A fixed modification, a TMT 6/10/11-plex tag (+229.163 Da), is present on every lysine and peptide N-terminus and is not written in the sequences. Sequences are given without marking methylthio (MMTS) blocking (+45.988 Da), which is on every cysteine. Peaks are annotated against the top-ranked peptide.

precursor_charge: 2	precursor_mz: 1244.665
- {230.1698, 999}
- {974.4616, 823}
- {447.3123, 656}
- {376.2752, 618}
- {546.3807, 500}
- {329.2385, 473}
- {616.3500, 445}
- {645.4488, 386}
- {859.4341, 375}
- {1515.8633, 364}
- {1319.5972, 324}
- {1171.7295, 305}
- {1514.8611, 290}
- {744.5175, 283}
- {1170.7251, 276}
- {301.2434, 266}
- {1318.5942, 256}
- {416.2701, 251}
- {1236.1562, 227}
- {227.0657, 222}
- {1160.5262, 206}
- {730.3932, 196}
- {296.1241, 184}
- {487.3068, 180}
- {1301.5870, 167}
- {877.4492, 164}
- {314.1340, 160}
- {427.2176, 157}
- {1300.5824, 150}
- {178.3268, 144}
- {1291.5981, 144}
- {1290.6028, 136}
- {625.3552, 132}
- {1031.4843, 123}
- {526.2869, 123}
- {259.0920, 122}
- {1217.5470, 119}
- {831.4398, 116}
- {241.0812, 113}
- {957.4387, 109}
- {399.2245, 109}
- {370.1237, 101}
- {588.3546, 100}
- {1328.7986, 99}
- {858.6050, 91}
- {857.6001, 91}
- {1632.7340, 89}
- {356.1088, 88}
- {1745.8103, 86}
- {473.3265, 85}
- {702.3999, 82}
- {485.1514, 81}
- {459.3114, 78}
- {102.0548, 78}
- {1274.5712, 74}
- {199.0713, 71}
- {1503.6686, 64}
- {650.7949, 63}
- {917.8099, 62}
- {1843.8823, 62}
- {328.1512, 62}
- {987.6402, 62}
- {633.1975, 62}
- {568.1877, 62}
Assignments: 376.2752 y1, 447.3123 y2, 546.3807 y3, 645.4488 y4, 744.5175 y5, 857.6001 y6, 1170.7251 y9, 1328.7986 y11, 1514.8611 y13, 329.2385 b1, 416.2701 b2, 487.3068 b3, 616.3500 b4, 730.3932 b5, 859.4341 b6, 974.4616 b7, 1031.4843 b8, 1160.5262 b9, 1217.5470 b10, 1318.5942 b11, 1843.8823 b16, 957.4387 b7-NH3, 1300.5824 b11-H2O, 301.2434 a1, 459.3114 a3, 588.3546 a4, 702.3999 a5, 831.4398 a6, 1290.6028 a11, 1236.1562 precursor-NH3^2, 296.1241 int(PSE-H2O), 314.1340 int(PSE), 427.2176 int(PSEI), 526.2869 int(PSEIV), 625.3552 int(PSEIVV), 102.0548 immonium E, 230.1698 intact tag, 858.6050 y6 13C, 1171.7295 y9 13C, 1291.5981 a11 13C, 1301.5870 b11-H2O 13C, 1319.5972 b11 13C, 1515.8633 y13 13C
Possible peptides: {"VSAENEN(deam)GEGTPSEIVVVAK": 0.99}
Chemical formula: C101[13C]8H180N24[15N]2O39 | Calculated monoisotopic mass: 2487.3110 Da | Intensity explained: 85% | Bonds covered: 17 of 19 | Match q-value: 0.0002 | Neutral mass: 2487.315 Da

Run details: The biological source of the sample is Mus musculus. Sample details: strain: C57BL/6J; material: quadriceps muscle; extract: TiO2 phosphopeptide enrichment (acetyl-lysine flow-through); sex: female; mixed groups: young, aged, aged + Corylin, pooled reference. Enzymatic digestion was performed using trypsin. The spectra were recorded on Orbitrap Fusion Lumos.